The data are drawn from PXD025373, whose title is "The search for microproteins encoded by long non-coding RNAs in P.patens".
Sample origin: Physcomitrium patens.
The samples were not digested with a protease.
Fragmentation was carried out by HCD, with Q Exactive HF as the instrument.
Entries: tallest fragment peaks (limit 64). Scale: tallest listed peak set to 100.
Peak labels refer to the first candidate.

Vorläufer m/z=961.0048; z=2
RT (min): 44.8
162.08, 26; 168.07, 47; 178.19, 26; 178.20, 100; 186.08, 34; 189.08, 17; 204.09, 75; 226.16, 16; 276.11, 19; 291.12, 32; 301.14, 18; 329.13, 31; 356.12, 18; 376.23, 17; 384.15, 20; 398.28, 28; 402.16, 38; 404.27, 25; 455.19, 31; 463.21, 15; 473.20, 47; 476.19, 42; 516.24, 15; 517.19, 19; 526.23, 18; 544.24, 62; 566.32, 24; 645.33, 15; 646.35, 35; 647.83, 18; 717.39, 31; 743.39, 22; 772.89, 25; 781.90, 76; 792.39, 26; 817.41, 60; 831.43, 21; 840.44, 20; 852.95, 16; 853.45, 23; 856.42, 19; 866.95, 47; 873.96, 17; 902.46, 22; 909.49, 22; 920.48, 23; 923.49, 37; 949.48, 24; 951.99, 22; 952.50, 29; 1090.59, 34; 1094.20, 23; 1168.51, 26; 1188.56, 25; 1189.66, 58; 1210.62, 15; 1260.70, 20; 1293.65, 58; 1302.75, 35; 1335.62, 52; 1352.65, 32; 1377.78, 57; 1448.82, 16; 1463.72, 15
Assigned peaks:
- y14, 1377.78
- y15 +A, 1448.82
- b5, 402.16
- b6 +A, 473.20
- b7 +A, 544.24
- b10 +PKS, 856.42
- b14, 1188.56
- b15 +F, 1335.62
- b16 +K, 1463.72
- b17²⁺ +V, 781.90
- b18²⁺ +A, 817.41
- b19²⁺ +V, 866.95
- b20²⁺ +L, 923.49
- b5-H2O, 384.15
- b6-H2O, 455.19
- b7-H2O, 526.23
- b17-H2O²⁺, 772.89
- a7, 516.24
- parent-NH3²⁺, 952.50
- int. KVAV, 398.28
Sequences that fit:
- DASGAAAPKSGSSTFKVAVLG | near certain
Mods: none; Chemical formula: C83H137N23O29; Monoisotopic mass: 1919.9953 Da; Precursor error: -0.1 ppm; Matched intensity: 36%; Cleavages seen: 11 of 20; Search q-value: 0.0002; Precursor neutral mass: 1919.995 Da; Residues the ladder does not order: D1-A5, P8-S10, G11-T14